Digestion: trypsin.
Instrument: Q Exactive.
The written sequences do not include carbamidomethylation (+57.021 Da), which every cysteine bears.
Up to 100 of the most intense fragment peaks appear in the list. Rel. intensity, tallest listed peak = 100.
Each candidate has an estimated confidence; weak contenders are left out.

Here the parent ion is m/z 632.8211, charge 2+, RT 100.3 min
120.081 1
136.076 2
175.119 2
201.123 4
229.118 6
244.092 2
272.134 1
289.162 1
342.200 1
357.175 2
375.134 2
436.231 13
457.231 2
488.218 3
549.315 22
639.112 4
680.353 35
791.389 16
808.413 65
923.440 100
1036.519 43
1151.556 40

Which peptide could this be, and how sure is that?
LDIDQMIFNR [0.99]

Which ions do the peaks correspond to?
y1	175.12
y2	289.16
y3	436.23
y4	549.32
y5	680.35
y6	808.41
y7	923.44
y8	1036.52
y9	1151.56
b2	229.12
b3	342.20
b4	457.23
y2-17	272.13
y6-17	791.39
a2	201.12
int DQ	244.09
int IDQ	357.18
int DQM	375.13
int IDQM	488.22
immonium F	120.08

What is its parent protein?
Amine oxidase [copper-containing] 3 (AOC3, Q16853), residues 177 to 186.

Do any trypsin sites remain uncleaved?
None were missed.

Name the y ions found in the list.
y1, y2, y3, y4, y5, y6, y7, y8 and y9.